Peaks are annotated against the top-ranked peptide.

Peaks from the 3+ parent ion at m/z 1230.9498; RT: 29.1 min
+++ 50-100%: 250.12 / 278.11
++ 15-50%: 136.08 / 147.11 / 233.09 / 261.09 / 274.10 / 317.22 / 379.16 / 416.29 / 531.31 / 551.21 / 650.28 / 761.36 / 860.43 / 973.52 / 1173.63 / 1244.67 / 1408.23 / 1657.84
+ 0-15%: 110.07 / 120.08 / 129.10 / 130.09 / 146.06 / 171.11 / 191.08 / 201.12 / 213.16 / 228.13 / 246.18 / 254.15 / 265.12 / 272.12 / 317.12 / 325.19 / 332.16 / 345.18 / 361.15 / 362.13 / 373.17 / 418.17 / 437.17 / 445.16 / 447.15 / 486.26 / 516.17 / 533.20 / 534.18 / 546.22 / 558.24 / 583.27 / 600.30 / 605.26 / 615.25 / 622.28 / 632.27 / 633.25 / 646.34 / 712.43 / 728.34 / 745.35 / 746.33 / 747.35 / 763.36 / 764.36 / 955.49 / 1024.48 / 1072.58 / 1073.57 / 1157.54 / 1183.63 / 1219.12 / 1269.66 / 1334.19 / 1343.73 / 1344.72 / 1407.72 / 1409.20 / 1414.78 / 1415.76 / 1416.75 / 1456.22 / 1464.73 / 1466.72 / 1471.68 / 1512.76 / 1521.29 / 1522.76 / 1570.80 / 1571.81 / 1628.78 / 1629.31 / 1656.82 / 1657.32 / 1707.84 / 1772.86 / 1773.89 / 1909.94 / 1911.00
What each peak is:
147.11  y1
246.18  y2
317.22  y3
416.29  y4
531.31  y5
646.34  y6
761.36  y7
860.43  y8
973.52  y9
1072.58  y10
1173.63  y11
1244.67  y12
1343.73  y13
1414.78  y14
955.49  y19 2+
1183.63  y23 2+
1269.66  y25 2+
1334.19  y26 2+
1407.72  y27 2+
1464.73  y28 2+
1521.29  y29 2+
278.11  b2
379.16  b3
551.21  b5
650.28  b6
763.36  b7
1024.48  b9
1772.86  b34 2+
129.10  y1-H2O
130.09  y1-NH3
1456.22  y28-NH3 2+
1512.76  y29-NH3 2+
261.09  b2-NH3
361.15  b3-H2O
362.13  b3-NH3
418.17  b4-H2O
533.20  b5-H2O
534.18  b5-NH3
632.27  b6-H2O
633.25  b6-NH3
745.35  b7-H2O
746.33  b7-NH3
250.12  a2
622.28  a6
171.11  VA internal
201.12  TV internal
213.16  VL internal
228.13  LN internal
265.12  YT internal
272.12  GDV internal
274.10  TGD internal
373.17  TGDV internal
437.17  YTGD internal
445.16  VDDD internal
110.07  immonium H
120.08  immonium F
136.08  immonium Y
1408.23  y27 2+ 13C
Possible identities:
- NYTGDVLNFETATELLHDSGVAVATVLVDDDVAVK	0.99
Chemical formula: C162H256N40O58 | Calculated mass: 3689.8312 Da | Precursor mass error: -1.0 ppm | Explained intensity: 74% | Bond coverage: 24 of 34 | Stretches of unproven order: N1-Y2, G4-D5, T11-A12, T13-L16, H17-V21

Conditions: Proteolysis was carried out with trypsin. Which instrument and fragmentation? Q Exactive HF and HCD.